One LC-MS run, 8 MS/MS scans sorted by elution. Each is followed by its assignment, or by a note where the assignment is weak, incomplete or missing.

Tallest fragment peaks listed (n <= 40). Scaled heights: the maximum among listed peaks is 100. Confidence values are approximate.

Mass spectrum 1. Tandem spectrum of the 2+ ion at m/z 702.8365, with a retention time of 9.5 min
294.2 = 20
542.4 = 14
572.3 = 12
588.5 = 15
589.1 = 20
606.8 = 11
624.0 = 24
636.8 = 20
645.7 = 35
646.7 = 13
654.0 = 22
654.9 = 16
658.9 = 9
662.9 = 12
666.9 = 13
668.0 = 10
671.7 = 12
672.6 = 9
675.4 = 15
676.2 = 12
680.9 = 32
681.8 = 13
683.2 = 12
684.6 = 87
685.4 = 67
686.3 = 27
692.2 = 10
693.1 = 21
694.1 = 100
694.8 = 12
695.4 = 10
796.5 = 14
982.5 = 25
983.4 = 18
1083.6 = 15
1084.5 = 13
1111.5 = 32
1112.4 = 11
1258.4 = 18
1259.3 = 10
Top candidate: GTYTGETSKGEFK
Certainty: high, 99%
Calculated mass: 1403.6569 Da
Share of listed intensity explained: 34%
Taxon: Hathewaya histolytica
Observed mass: 1403.658 Da
Order not shown by the fragments: G1-T2, T4-E6, S8-E11
Ion assignments:
y2 or a3: 294.2
y10²⁺: 542.4
y11²⁺: 624.0
precursor-H2O²⁺: 694.1
y6: 695.4
y7: 796.5
y9 or b10: 982.5
y10: 1083.6
b11: 1111.5
b11 M+1: 1112.4
b12: 1258.4
b12 M+1: 1259.3

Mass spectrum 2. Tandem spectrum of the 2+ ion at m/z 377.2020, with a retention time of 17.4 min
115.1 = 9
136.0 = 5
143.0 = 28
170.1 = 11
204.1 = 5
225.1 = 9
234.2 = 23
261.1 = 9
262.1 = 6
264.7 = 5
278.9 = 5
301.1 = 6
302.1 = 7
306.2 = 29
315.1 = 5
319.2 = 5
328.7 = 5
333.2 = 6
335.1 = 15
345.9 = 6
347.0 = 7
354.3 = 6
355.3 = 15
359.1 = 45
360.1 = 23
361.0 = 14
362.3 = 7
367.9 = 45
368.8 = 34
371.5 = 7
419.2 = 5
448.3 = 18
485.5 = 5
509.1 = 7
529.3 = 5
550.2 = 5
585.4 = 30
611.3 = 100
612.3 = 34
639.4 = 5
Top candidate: AAYLMGK
Certainty: fairly high, 90%
Calculated mass: 752.3891 Da
Share of listed intensity explained: 50%
Taxon: Hathewaya histolytica
Observed mass: 752.389 Da
Order not shown by the fragments: G6-K7
Ion assignments:
a2: 115.1
imm Y: 136.0
b2: 143.0
y2: 204.1
y4²⁺: 225.1
b3: 306.2
y3: 335.1
precursor-H2O²⁺: 367.9
b4: 419.2
y4: 448.3
b5: 550.2
y5: 611.3
y5 M+1: 612.3

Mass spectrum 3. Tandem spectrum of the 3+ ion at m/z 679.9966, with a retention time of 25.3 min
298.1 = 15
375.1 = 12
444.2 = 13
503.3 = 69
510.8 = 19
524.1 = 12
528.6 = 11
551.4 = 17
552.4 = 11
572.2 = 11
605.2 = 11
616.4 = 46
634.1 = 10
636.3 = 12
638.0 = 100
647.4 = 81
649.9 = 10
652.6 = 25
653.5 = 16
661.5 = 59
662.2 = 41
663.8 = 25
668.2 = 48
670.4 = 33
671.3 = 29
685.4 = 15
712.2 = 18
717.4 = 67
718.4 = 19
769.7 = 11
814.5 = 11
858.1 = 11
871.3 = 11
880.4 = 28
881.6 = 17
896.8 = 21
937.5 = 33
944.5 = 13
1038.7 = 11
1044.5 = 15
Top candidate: LKEDAQEGETGYTLQEAR
Certainty: high, 99%
Calculated mass: 2036.9651 Da
Share of listed intensity explained: 44%
Taxon: Hathewaya histolytica
Observed mass: 2036.968 Da
Order not shown by the fragments: L1-Q6, A17-R18
Ion assignments:
y3: 375.1
y4: 503.3
y9-H2O²⁺: 510.8
b10²⁺: 551.4
y5: 616.4
b12²⁺: 661.5
b6: 685.4
b13²⁺: 712.2
y6: 717.4
y6 M+1: 718.4
b7: 814.5
b8: 871.3
y7: 880.4
b16²⁺: 896.8
y8: 937.5
y9: 1038.7

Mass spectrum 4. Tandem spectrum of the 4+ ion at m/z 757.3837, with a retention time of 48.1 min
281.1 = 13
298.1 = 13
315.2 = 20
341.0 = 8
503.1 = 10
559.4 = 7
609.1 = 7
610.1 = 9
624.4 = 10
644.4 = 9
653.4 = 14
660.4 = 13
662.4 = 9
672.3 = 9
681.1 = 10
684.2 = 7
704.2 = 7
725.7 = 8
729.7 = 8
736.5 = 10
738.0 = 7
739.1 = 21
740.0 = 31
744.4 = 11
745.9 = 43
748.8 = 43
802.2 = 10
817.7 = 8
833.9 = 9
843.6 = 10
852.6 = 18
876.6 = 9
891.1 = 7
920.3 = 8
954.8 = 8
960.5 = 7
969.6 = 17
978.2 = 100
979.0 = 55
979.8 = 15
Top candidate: VTDDKGATATESFTIEIKNEDTTTPITK
Certainty: fairly high, 90%
Calculated mass: 3025.4979 Da
Share of listed intensity explained: 23%
Taxon: Hathewaya histolytica
Observed mass: 3025.506 Da
Order not shown by the fragments: V1-T10, S12-F13, I15-E16, K18-E20, D21-T22, T23-K28
Ion assignments:
b3-H2O: 298.1
y11²⁺: 624.4
y6: 660.4
b13²⁺: 662.4
y12²⁺: 681.1
y7-NH3: 744.4
y14²⁺: 802.2
b16²⁺: 833.9
y15-H2O²⁺: 843.6
y15²⁺: 852.6
y8: 876.6
b10: 960.5
y17²⁺: 969.6

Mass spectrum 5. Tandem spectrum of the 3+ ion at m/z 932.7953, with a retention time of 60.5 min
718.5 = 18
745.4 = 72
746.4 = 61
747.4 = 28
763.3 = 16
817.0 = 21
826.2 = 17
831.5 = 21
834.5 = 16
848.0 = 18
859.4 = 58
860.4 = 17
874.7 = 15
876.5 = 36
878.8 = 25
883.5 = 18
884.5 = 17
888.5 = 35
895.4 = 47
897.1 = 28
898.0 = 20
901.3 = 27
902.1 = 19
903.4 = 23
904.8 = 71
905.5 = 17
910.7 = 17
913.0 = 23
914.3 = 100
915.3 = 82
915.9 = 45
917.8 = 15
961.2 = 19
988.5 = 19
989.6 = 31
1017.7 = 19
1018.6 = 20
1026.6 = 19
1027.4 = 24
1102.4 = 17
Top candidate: INDKYELLGTGFTELNENPGAQSASK
Certainty: fairly high, 90%
Calculated mass: 2795.3614 Da
Share of listed intensity explained: 32%
Taxon: Hathewaya histolytica
Observed mass: 2795.364 Da
Order not shown by the fragments: I1-E6, G9-L15, P19-K26
Ion assignments:
y8: 745.4
b6: 763.3
b15²⁺: 848.0
y9: 859.4
y9 M+1: 860.4
y25³⁺ or y18-H2O²⁺: 895.4
y18²⁺ or b16²⁺: 904.8
y10: 988.5
b8: 989.6
y20²⁺ or b18-H2O²⁺: 1017.7
b18²⁺: 1026.6

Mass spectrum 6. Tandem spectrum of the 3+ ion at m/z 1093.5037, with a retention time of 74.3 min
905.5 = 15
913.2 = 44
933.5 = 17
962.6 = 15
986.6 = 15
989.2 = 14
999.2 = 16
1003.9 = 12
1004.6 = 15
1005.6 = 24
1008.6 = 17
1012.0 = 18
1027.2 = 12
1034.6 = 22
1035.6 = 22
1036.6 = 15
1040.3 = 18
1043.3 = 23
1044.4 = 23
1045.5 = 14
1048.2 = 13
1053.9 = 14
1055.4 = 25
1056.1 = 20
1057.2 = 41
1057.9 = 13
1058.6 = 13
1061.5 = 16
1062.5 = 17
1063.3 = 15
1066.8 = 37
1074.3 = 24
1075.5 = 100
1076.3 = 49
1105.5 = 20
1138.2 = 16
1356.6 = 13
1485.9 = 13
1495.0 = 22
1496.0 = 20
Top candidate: LGYGGATWVVYDENNNAVSYATDDGQNLSGK
Certainty: low, 60%
Observed mass: 3277.489 Da
Ion assignments:
b9: 905.5
b17²⁺: 913.2
y9: 933.5
b18²⁺: 962.6
b10-H2O: 986.6
y19²⁺: 999.2
b10: 1004.6
y10: 1034.6
y11: 1105.5
y21²⁺: 1138.2
b28-H2O²⁺: 1485.9
b28²⁺: 1495.0

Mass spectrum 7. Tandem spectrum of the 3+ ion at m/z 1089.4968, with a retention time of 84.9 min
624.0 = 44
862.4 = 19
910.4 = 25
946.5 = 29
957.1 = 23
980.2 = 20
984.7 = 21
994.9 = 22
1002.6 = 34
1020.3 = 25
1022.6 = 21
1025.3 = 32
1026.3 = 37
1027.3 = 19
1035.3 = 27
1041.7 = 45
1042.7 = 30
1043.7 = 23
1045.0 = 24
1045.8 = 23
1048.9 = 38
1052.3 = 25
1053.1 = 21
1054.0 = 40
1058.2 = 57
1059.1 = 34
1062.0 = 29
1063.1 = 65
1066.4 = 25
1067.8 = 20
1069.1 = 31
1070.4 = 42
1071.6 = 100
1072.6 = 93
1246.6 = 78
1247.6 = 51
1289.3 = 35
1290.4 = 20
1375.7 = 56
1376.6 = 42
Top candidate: LNSVLYGYDTNNGGM(ox)YIEPEGTFFTYER
Certainty: fairly high, 90%
Calculated mass: 3265.4550 Da
Share of listed intensity explained: 34%
Taxon: Hathewaya histolytica
Observed mass: 3265.469 Da
Order not shown by the fragments: L1-Y6, G7-Y8, T10-N12, G13-I17, P19-E20, G21-T22, F23-R28
Ion assignments:
y10²⁺: 624.0
y6: 862.4
b8: 910.4
b17²⁺: 946.5
y16²⁺: 957.1
y8: 1020.3
b9: 1025.3
y18-H2O²⁺: 1062.0
y10: 1246.6
y10 M+1: 1247.6
y22²⁺: 1289.3
y11: 1375.7
y11 M+1: 1376.6

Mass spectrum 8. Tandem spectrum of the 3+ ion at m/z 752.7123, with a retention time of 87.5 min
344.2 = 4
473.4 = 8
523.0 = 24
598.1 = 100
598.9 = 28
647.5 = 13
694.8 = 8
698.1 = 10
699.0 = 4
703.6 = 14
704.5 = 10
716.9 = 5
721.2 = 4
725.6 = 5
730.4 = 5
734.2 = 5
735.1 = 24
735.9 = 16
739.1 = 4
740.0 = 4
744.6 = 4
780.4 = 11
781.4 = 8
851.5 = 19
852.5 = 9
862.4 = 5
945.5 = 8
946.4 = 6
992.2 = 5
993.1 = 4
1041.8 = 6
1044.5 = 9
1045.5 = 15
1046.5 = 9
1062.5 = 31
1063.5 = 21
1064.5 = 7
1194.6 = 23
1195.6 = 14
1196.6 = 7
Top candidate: IDNYENLTVPFVADDYLVR
Certainty: fairly high, 90%
Calculated mass: 2255.1110 Da
Share of listed intensity explained: 68%
Taxon: Hathewaya histolytica
Observed mass: 2255.115 Da
Order not shown by the fragments: I1-L7, P10-V12, D14-L17
Ion assignments:
b9-H2O²⁺: 523.0
y10²⁺: 598.1
y11²⁺: 647.5
y12²⁺: 698.1
b12²⁺: 703.6
b13²⁺: 739.1
y6: 780.4
y7: 851.5
y7 M+1: 852.5
b7: 862.4
b8-H2O: 945.5
b17²⁺: 992.2
b18²⁺: 1041.8
b9-H2O: 1044.5
b9-NH3: 1045.5
b9-NH3 M+1: 1046.5
b9: 1062.5
b9 M+1: 1063.5
y10: 1194.6
y10 M+1: 1195.6

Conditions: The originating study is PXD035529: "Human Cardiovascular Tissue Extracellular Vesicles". The study characterises the proteome of tissue-entrapped extracellular vesicles from human cardiovascular tissues to understand their role in vascular and valvular calcification. Vesicles were isolated from carotid arteries (endarterectomy tissue) and aortic valves, both normal and diseased, by enzymatic digestion, serial ultracentrifugation and density-gradient separation. Tissue enzymatic digestion, serial (ultra)centrifugation, iodixanol density-gradient EV isolation; peptides on Easy-nLC1000 with C18 trap and EASY-Spray column, 90 min gradient, Orbitrap Fusion Lumos, CID ion-trap MS/MS, iodixanol mass excluded. Sample details: organism: Homo sapiens; material: carotid artery tissue extracellular vesicles. Proteins were cut into peptides with trypsin. How were the spectra acquired? On Orbitrap Fusion Lumos, using CID. Expect fragment mass errors of up to 0.5 m/z.